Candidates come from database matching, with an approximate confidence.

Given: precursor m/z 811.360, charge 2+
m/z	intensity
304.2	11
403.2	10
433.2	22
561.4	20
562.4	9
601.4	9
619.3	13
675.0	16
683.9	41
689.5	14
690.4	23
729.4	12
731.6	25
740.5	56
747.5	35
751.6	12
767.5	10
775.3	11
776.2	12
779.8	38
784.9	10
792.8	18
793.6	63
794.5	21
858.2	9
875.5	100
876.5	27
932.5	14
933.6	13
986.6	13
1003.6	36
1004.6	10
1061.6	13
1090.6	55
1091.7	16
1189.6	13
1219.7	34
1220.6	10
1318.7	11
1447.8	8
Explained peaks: 304.2 [y2 +ER] | 433.2 [y3 +E] | 561.4 [y4 +Q] | 690.4 [y5 +Q[Deamidated]] | 875.5 [y7 +GQ] | 1003.6 [y8 +Q] | 1090.6 [y9 +S] | 1219.7 [y10 +E] | 683.9 [y11^2+ +M[Oxidation]] | 740.5 [y12^2+ +L] | 776.2 [y13^2+ +A] | 403.2 [b4] | 619.3 [b6 +ES] | 747.5 [b7 +Q] | 932.5 [b9 +GQ] | 1061.6 [b10 +Q[Deamidated]] | 1189.6 [b11 +Q] | 1318.7 [b12 +E] | 1447.8 [b13 +E] | 986.6 [y8-17] | 675.0 [y11-18^2+] | 731.6 [y12-18^2+] | 729.4 [b7-18] | 601.4 [b6-18 or y10-18^2+] | 562.4 [y4 isotope] | 876.5 [y7 isotope] | 1004.6 [y8 isotope] | 1091.7 [y9 isotope] | 1220.6 [y10 isotope]
Proposed sequence: AALM[Oxidation]ESQGQQ[Deamidated]QEER
ID confidence: 60%
Also possible: AALM[Oxidation]ESQGQ[Deamidated]QQEER (confidence 20%); AALM[Oxidation]ESQGQQQ[Deamidated]EER (confidence 15%)
Too few site-determining ions to place the modification firmly.
Precursor neutral mass: 1620.705 Da

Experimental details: Biological source: Homo sapiens. Sample details: strain: HEK293T; material: cells; treatment: bait: MALAT1-targeting guide RNA; method: CARPID proximity labelling, LC-MS/MS. Digestion enzyme: trypsin. Fragment masses are of low resolution, good to about 0.5 m/z.